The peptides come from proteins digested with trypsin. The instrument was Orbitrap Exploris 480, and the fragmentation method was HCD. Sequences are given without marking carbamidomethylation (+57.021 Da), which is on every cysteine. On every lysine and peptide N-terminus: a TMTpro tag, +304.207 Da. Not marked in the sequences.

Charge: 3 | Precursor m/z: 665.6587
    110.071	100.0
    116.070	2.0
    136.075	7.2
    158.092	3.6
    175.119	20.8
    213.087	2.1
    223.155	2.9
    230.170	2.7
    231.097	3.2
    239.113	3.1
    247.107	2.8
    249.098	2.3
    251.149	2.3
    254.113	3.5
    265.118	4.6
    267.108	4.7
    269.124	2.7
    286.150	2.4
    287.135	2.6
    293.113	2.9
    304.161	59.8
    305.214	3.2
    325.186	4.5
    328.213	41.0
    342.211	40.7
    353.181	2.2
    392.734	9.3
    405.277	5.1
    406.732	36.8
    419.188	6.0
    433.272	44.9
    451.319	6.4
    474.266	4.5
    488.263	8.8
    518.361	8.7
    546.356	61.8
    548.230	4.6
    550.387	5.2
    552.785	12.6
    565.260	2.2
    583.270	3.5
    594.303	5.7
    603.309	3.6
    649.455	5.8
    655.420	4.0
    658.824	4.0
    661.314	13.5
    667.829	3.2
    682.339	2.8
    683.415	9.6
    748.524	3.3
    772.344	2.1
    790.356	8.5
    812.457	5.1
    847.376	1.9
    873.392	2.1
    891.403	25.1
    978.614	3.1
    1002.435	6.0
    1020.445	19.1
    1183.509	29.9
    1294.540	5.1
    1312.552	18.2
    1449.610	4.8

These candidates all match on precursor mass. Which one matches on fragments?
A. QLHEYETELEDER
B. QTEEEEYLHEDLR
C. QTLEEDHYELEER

A: QLHEYETELEDER. b and y ions matched: 21 for A, 2 for B and 3 for C.

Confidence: secure, 99%
Ions assigned: 110.071 imm. H, 546.356 b2, 304.161 y2, 433.272 b1, 342.211 b3(2+), 406.732 b4(2+), 1183.509 y9, 891.403 y7, 175.119 y1, 1020.445 y8, 1312.552 y10, 661.314 y5, 552.785 b6(2+), 683.415 b3, 488.263 b5(2+), 518.361 a2, 790.356 y6, 136.075 imm. Y, 419.188 y3, 1002.435 y8-H2O, 594.303 b7-H2O(2+), 405.277 a1, 1294.540 y10-H2O, 812.457 b4, 1449.610 y11, 267.108 int(HE), 265.118 int(EY-CO), 548.230 y4, 655.420 a3, 658.824 b8-H2O(2+), 603.309 b7(2+), 158.092 y1-NH3, 231.097 int(ET), 305.214 intact tag, 667.829 b8(2+), 239.113 int(HE-CO), 223.155 int(LH-CO), 293.113 int(EY), 287.135 y2-NH3, 286.150 y2-H2O, 249.098 int(HE-H2O), 251.149 int(LH), 213.087 int(ET-H2O), 772.344 y6-H2O, 873.392 y7-H2O